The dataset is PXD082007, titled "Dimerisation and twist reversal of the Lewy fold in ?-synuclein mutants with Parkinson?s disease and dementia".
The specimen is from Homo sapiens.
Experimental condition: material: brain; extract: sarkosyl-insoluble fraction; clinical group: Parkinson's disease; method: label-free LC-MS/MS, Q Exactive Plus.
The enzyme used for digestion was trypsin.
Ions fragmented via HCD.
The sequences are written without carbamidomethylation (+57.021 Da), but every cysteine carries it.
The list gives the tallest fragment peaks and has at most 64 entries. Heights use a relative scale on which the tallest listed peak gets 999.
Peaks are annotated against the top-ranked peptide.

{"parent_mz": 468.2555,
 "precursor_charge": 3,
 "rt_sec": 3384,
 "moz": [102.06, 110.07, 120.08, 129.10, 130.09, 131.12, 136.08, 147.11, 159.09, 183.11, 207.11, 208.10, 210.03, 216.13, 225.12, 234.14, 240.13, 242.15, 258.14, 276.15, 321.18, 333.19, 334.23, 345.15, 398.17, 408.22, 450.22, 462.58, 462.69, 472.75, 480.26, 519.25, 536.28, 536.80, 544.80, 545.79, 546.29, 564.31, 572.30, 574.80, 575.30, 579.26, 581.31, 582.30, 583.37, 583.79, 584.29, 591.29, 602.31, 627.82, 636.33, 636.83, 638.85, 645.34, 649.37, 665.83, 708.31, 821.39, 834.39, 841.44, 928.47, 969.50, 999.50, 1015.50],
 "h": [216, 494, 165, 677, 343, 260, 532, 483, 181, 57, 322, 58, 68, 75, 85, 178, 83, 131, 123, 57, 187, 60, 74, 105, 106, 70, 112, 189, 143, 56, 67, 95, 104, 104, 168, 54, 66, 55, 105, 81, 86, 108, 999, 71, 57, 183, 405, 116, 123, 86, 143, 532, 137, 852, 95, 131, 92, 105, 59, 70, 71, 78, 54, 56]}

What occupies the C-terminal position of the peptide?
Lysine [K].

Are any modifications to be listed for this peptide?
No, none to report.

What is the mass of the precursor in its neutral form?
Using (m/z − 1.00728) × 3, the mass is 1401.745 Da.

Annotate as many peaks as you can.
  581.31 y10++
  645.34 y11++
  129.10 y1-H2O+
  636.83 y11-NH3++
  147.11 y1+
  130.09 y1-NH3+
  102.06 imm. E
  462.58 precursor-NH3+++
  321.18 y3+
  234.14 y2+
  636.33 y11-H2O++
  242.15 b2+
  450.22 y4+
  579.26 y5+
  572.30 y10-H2O++
  821.39 y7+
  708.31 y6+
  225.12 b2-NH3+
  216.13 y2-H2O+
  545.79 y9++

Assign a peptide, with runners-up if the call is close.
LQARLLEEESSK (confidence 0.99)

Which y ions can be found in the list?
y1, y2, y3, y4, y5, y6, y7, y9, y10 and y11.

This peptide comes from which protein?
Switch-associated protein 70 (SWAP70, Q9UH65), residues 449 to 460.